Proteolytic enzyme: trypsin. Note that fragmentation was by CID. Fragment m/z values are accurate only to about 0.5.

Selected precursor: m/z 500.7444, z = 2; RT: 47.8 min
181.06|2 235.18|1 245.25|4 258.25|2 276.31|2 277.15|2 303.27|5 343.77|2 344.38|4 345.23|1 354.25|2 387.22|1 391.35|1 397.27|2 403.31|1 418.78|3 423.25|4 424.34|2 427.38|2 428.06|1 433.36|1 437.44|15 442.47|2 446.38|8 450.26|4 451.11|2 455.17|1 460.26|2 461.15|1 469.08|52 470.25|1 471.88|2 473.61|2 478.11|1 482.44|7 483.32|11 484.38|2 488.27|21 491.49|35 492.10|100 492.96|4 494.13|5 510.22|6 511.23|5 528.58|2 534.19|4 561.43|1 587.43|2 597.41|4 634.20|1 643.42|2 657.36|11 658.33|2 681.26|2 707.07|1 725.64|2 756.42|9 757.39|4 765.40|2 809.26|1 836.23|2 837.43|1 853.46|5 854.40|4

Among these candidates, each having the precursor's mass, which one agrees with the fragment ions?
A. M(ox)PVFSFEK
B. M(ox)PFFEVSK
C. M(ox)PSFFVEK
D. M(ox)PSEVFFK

Pick A, M(ox)PVFSFEK. How many b and y ions does each candidate match? 12 for A, 5 for B, 7 for C and 7 for D.

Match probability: 0.99
Identified fragments: 492.10 parent-H2O 2+, 657.36 y5, 756.42 y6, 510.22 y4, 853.46 y7, 423.25 y3, 245.25 b2, 757.39 y6 M+1, 854.40 b7, 427.38 y7 2+, 658.33 y5 M+1